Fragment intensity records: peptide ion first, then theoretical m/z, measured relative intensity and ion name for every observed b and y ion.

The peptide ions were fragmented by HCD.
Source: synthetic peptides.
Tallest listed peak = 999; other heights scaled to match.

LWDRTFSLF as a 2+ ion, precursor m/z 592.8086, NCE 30
166.086 999 y1
279.170 210 y2
300.171 90 b2
410.211 30 b6^2
453.727 40 b7^2
510.269 80 b8^2
571.299 30 b4
770.420 80 y6
819.415 130 b6
885.446 440 y7
906.447 759 b7
1019.531 460 b8
1071.526 190 y8

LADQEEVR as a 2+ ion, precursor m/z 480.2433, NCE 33
175.119 809 y1
185.128 999 b2
274.187 500 y2
300.155 220 b3
403.230 370 y3
532.273 639 y4
660.331 460 y5
775.358 979 y6
846.395 380 y7

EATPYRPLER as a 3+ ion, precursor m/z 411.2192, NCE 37
175.119 350 y1
201.087 40 b2
257.653 30 y4^2
304.162 50 y2
335.703 110 y5^2
417.235 849 y6^2
465.761 999 y7^2
514.298 500 y4
516.285 110 y8^2
551.804 50 y9^2

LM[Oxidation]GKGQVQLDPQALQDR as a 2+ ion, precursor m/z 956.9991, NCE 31
175.119 90 y1
261.127 70 b2
290.146 30 y2
318.148 30 b3
418.204 50 y3
446.243 40 b4
503.265 10 b5
531.289 50 y4
602.326 50 y5
631.323 60 b6
730.384 110 y6
798.429 50 y14^2
826.939 200 y15^2
827.437 999 y7
858.450 40 b8
900.457 60 y16^2
942.464 150 y8
971.534 40 b9
1055.548 110 y9
1086.561 250 b10
1183.607 200 y10
1282.675 110 y11
1311.673 10 b12
1410.734 30 y12
1467.755 170 y13

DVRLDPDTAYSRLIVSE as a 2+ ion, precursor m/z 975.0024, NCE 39
148.060 50 y1
215.103 170 b2
235.092 90 y2
371.204 220 b3
456.725 20 b8^2
484.288 669 b4
492.243 10 b9^2
573.775 10 b10^2
599.315 999 b5
695.341 60 b12^2
696.367 80 b6
716.430 20 y6
751.884 20 b13^2
803.462 50 y7
808.426 20 b14^2
811.394 200 b7
867.955 20 y15^2
912.442 40 b8
917.489 240 y16^2
966.525 60 y8
983.479 130 b9
1037.563 50 y9
1138.610 320 y10
1146.543 30 b10
1253.637 20 y11
1350.690 380 y12
1465.717 10 y13

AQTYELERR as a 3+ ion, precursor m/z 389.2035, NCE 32
166.114 210 y2^2
175.119 390 y1
200.103 180 b2
230.635 20 y3^2
287.177 300 y4^2
331.220 180 y2
351.698 220 y5^2
433.230 450 y6^2
460.263 30 y3
483.754 999 y7^2
547.783 90 y8^2
573.347 40 y4
702.389 40 y5
865.453 10 y6

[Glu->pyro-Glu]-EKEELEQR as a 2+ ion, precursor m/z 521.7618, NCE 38
175.119 440 y1
240.134 939 b2
273.156 10 y4^2
303.178 999 y2
369.177 400 b3
432.220 559 y3
466.246 30 y7^2
498.219 120 b4
545.304 589 y4
611.304 20 b5
674.347 460 y5
803.389 480 y6

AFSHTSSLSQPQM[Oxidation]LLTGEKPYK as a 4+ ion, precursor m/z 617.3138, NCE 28
147.113 80 y1
407.229 90 y3
411.721 20 y7^2
416.203 30 b8^2
443.204 20 b4
459.719 50 b9^2
468.263 30 y8^2
474.255 260 y12^3
535.324 30 y4
544.251 40 b5
598.323 60 y10^2
631.283 30 b6
662.352 30 y11^2
675.350 30 y18^3
710.879 999 y12^2
718.315 140 b7
721.388 80 y6
818.424 90 y14^2
822.436 150 y7
831.400 120 b8
918.432 60 b9
935.520 70 y8
1046.490 30 b10
1048.604 30 y9
1195.639 30 y10